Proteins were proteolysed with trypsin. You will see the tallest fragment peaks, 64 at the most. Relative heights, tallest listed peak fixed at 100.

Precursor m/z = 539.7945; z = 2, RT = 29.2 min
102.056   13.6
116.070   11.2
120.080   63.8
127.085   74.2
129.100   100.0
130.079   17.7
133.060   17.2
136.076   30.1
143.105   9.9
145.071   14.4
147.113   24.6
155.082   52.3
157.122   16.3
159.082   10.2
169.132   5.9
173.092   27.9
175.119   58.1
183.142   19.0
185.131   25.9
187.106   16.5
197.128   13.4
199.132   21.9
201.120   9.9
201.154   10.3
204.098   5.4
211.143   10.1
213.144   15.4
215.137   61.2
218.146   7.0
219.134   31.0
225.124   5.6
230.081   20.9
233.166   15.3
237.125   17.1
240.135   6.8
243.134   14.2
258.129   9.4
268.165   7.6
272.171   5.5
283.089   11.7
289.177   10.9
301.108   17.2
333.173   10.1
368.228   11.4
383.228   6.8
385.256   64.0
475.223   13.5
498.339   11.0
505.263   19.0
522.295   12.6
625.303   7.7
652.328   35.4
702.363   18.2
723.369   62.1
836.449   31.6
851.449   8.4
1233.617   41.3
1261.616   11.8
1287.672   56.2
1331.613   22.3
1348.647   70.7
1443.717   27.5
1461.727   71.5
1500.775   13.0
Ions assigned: 147.113 [y1+ +K], 218.146 [y2+ +A], 505.263 [y5+ +SEA], 652.328 [y6+ +F], 723.369 [y7+ +A], 836.449 [y8+ +I], 243.134 [b2+ +EI], 201.120 [y2-NH3+], 225.124 [b2-H2O+], 102.056 [a1+], 215.137 [a2+], 120.080 [Imm-F]
Match: EIIAFSEAAK
Confidence in the match: high
Mods: none
Molecular formula: C49H79N11O16
Theoretical neutral mass: 1077.5706 Da
Mass error: +3.5 ppm
Intensity explained: 22%
Bonds covered: 6 of 9
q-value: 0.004
Measured neutral mass: 1077.574 Da